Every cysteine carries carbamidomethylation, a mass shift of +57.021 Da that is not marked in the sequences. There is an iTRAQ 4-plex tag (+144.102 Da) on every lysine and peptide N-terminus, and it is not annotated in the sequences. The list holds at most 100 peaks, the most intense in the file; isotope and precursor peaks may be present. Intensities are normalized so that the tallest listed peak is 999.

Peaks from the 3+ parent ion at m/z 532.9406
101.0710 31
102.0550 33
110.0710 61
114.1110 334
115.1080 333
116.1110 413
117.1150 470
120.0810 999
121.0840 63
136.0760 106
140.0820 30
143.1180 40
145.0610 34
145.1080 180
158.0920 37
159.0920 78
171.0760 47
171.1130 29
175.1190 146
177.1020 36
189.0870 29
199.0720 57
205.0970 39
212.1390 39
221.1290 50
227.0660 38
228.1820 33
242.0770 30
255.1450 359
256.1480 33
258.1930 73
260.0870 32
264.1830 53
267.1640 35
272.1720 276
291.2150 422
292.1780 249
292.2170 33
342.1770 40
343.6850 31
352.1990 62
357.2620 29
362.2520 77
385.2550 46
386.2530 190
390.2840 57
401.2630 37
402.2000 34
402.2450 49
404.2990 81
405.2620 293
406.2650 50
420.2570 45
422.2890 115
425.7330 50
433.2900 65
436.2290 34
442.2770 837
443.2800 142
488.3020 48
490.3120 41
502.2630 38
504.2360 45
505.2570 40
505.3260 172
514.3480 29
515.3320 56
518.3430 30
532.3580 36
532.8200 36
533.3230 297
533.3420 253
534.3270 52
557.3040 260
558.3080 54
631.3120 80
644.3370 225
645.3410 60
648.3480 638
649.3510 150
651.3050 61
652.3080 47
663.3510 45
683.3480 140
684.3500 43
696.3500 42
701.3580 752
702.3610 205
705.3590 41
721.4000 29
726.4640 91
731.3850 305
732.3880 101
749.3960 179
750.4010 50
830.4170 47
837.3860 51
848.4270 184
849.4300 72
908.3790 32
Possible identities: {"FLQDTFGSDGLPR": "high"}
Modifications: only the fixed ones
Calculated mass: 1595.8066 Da
Error: -4.1 ppm
Bond coverage: 11 of 12
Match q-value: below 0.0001
Protein: Lysosomal alpha-mannosidase (Man2b1, O09159)
Organism: Mus musculus
Matched peaks:
m/z 120.0810: imm(F)
m/z 442.2770: y4
m/z 701.3580: y7
m/z 648.3480: b4
m/z 117.1150: tag reporter
m/z 116.1110: tag reporter
m/z 255.1450: y2-17
m/z 114.1110: tag reporter
m/z 115.1080: tag reporter
m/z 731.3850: b5-18
m/z 405.2620: b2
m/z 272.1720: y2
m/z 557.3040: y5
m/z 292.1780: b1
m/z 644.3370: y6
m/z 702.3610: y7 iso1
m/z 848.4270: y8
m/z 145.1080: cleaved tag
m/z 749.3960: b5
m/z 505.3260: a3
m/z 649.3510: b4 iso1
m/z 175.1190: y1
m/z 443.2800: y4 iso1
m/z 683.3480: y7-18
m/z 732.3880: b5-18 iso1
m/z 849.4300: y8 iso1
m/z 121.0840: imm(F) iso1
m/z 645.3410: y6 iso1
m/z 558.3080: y5 iso1
m/z 264.1830: a1
m/z 406.2650: b2 iso1
m/z 750.4010: b5 iso1
m/z 830.4170: y8-18
m/z 385.2550: y3
m/z 684.3500: y7-18 iso1
m/z 342.1770: y7-18^2+
m/z 143.1180: internal GL-28
m/z 205.0970: internal FG
m/z 158.0920: y1-17
m/z 177.1020: internal FG-28
m/z 145.0610: internal GS
m/z 256.1480: y2-17 iso1
m/z 260.0870: internal GSD
m/z 101.0710: imm(Q)
m/z 242.0770: internal GSD-18
m/z 171.1130: internal GL
m/z 721.4000: a5

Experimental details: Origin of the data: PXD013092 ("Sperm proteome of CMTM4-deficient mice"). Species: Mus musculus. Sample conditions: material: sperm; itraq mix: Cmtm4 knockout and wild type. Digestion of the proteins employed trypsin. Mass spectrometer: Q Exactive.